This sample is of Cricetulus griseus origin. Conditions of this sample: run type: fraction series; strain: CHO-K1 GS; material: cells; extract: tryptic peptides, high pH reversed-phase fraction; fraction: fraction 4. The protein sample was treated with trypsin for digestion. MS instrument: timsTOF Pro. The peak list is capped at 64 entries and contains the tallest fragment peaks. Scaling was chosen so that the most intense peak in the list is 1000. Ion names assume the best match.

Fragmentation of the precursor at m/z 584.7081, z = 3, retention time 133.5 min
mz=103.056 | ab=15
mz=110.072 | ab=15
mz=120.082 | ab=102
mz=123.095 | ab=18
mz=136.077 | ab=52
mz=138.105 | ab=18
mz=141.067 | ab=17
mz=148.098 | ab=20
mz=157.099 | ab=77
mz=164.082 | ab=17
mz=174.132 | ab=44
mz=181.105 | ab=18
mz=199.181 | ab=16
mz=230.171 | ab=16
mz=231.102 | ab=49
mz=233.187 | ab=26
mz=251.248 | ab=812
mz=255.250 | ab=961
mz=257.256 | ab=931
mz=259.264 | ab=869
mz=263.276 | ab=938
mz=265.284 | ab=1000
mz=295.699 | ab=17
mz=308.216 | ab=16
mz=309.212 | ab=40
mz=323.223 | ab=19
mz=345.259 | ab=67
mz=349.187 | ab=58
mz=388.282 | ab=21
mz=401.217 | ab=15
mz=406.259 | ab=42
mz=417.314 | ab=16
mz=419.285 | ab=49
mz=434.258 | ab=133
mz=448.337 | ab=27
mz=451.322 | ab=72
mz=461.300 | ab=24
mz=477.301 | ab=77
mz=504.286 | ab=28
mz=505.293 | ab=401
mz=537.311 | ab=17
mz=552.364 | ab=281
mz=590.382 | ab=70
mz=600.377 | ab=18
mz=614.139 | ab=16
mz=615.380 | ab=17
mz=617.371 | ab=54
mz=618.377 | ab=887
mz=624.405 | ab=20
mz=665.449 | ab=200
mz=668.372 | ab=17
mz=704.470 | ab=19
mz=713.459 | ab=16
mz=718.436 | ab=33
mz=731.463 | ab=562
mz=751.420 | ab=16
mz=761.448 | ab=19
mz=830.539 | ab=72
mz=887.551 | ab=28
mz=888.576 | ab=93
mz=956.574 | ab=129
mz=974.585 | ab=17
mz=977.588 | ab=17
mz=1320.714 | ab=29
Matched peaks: 618.38 b3; 731.46 b4; 505.29 b2; 552.36 y2; 665.45 y3; 434.26 b1; 956.57 b7-H2O; 477.30 a2; 451.32 y1; 830.54 b5; 590.38 a3; 406.26 a1; 887.55 b6; 624.41 y9 2+; 600.38 b3-H2O; 974.59 b7; 713.46 b4-H2O
Best hit: [TMTpro]-EAIIVGSIITK[TMTpro] (99%)
Modified residues: a TMTpro tag on the N-terminus and a TMTpro tag on K11
Elemental formula: C68[13C]14H144N14[15N]4O22
Mass error: -1.7 ppm
Matched intensity: 31%
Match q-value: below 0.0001
Measured neutral mass: 1751.102 Da